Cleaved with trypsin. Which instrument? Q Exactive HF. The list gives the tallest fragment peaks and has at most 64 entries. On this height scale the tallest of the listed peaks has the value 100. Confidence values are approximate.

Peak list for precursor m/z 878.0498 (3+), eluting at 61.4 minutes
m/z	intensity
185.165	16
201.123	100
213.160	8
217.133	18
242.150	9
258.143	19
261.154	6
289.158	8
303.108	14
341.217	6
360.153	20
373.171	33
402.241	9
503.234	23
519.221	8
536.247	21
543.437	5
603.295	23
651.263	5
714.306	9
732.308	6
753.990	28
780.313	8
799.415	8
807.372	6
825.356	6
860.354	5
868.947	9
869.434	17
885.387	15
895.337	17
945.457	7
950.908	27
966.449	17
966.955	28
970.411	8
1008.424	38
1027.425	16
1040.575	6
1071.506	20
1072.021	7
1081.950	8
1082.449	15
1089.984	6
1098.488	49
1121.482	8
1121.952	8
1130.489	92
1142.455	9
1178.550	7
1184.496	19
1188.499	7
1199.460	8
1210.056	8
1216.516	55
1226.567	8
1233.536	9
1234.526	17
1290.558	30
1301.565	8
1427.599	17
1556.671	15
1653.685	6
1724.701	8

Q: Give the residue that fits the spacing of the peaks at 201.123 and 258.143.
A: gap=57.020; residue=glycine (G); residue mass=57.021

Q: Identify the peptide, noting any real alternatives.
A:
1) TVGDPFDMNVEHGPQIDEDQM[Oxidation]NK 0.99

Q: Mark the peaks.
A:
y2: 261.154
y4: 536.247
y6: 780.313
y7: 895.337
y8: 1008.424
y10: 1233.536
y11: 1290.558
y12: 1427.599
y12 2+: 714.306
y13: 1556.671
y15 2+: 885.387
y16 2+: 950.908
y18 2+: 1081.950
y19 2+: 1130.489
y21 2+: 1216.516
b2: 201.123
b3: 258.143
b4: 373.171
b7: 732.308
y4-NH3: 519.221
y19-CH4SO 2+: 1098.488
y19-H2O 2+: 1121.482
y19-NH3 2+: 1121.952
internal QI: 242.150
internal DPF: 360.153
y18 2+ iso1: 1082.449
Probably co-isolated: LGLGIDEEEPVPEETK (2+), giving b4 341.217, y5 603.295, y7 799.415, y11 1301.565